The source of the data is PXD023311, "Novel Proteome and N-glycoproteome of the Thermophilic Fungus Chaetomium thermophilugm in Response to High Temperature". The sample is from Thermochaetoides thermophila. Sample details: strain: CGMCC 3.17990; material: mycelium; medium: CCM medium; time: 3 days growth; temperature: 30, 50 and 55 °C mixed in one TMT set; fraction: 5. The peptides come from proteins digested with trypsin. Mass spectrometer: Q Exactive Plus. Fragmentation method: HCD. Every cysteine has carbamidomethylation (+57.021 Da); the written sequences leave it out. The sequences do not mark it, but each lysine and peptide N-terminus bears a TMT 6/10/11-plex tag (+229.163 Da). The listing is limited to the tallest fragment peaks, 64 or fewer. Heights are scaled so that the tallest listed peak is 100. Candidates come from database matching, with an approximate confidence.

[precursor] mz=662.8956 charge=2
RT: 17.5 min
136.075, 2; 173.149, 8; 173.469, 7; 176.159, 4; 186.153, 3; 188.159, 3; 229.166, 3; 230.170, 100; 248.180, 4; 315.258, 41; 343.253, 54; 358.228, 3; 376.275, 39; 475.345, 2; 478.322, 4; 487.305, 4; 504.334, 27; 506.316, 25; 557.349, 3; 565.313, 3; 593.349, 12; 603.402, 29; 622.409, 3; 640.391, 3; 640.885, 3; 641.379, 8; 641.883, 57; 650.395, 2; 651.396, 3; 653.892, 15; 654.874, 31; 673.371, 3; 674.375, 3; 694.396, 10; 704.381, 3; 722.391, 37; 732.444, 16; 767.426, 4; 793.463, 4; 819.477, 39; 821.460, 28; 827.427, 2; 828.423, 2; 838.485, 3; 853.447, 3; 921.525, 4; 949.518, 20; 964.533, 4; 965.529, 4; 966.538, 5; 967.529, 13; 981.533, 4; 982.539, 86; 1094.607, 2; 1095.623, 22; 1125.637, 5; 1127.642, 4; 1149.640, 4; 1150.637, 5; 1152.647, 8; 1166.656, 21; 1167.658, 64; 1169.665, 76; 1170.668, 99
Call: IYSEVQK (high)
Error: -2.8 ppm
Neutral mass: 1323.777 Da
Residues whose order the peaks leave open: none
Annotation: 376.28 is y1; 504.33 is y2; 603.40 is y3; 732.44 is y4; 819.48 is y5; 982.54 is y6; 343.25 is b1; 506.32 is b2; 593.35 is b3; 722.39 is b4; 821.46 is b5; 949.52 is b6; 487.31 is y2-NH3; 964.53 is y6-H2O; 704.38 is b4-H2O; 315.26 is a1; 478.32 is a2; 694.40 is a4; 793.46 is a5; 921.53 is a6; 653.89 is prec-H2O++; 136.08 is imm Y; 230.17 is cleaved tag